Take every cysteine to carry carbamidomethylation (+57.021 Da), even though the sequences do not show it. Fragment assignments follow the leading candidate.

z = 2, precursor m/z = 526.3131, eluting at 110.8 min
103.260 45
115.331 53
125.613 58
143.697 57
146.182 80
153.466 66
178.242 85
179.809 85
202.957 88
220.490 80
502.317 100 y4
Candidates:
* HWLIRQAK (prob. 60%)

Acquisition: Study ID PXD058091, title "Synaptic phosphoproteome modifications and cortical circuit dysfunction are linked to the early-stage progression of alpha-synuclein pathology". Derived from Mus musculus. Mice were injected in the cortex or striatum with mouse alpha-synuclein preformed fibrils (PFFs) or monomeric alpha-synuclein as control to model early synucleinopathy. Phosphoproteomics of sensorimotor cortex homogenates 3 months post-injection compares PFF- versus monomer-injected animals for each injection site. Sample conditions: strain: C57; material: sensorimotor cortex homogenate; treatment: alpha-synuclein preformed fibrils; time: 3 months post-injection; extract: phosphopeptide enrichment (PolyMAC). The proteins underwent trypsin digestion. The instrument was Orbitrap Fusion Lumos, and the fragmentation method was HCD.